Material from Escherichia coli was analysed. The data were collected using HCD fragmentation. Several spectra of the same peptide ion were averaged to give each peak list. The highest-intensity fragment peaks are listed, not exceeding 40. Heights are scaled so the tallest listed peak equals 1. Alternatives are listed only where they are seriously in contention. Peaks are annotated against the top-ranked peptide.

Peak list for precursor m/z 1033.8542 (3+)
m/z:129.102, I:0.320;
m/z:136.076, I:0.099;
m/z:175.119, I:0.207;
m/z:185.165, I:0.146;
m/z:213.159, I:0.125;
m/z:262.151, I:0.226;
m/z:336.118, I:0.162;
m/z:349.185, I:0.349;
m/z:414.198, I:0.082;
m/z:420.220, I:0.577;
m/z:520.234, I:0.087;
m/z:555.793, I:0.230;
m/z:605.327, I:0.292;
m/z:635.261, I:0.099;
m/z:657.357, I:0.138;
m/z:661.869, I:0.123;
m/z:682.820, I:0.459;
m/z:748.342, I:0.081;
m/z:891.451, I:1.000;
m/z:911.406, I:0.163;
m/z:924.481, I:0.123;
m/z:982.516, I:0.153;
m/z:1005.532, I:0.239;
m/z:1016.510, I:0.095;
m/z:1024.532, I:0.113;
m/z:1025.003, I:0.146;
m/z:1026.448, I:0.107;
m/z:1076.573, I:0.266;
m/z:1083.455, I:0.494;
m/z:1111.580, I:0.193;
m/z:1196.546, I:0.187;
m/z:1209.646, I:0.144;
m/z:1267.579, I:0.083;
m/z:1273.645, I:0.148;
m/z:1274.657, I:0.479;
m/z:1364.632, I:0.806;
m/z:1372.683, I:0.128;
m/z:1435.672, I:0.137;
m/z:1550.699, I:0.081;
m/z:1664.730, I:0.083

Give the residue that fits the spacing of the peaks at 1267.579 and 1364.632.
Difference 97.053, in line with proline (P) (residue mass 97.053).

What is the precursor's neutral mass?
3098.541 Da, calculated as (m/z − 1.00728) × 3.

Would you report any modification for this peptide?
None.

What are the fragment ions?
imm. Y 136.076
y1+ 175.119
a2+ 185.165
b2+ 213.159
y2+ 262.151
internal GDY 336.118
internal LNDA 414.198
y4+ 520.234
b10++ 555.793
b11++ 605.327
y5+ 635.261
b6+ 657.357
b12++ 661.869
y12++ 682.820
y6+ 748.342
y7+ 911.406
b9+ 982.516
y8+ 1026.448
y9+ 1083.455
y10+ 1196.546
b11+ 1209.646
y11+ 1267.579
y12+ 1364.632
y13+ 1435.672
y14+ 1550.699
y15+ 1664.730

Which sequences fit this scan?
#1 VLDSKNPEVQVLLNDAPALGDYLDEESR (0.99)

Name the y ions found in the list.
y1, y2, y4, y5, y6, y7, y8, y9, y10, y11, y12, y13, y14 and y15.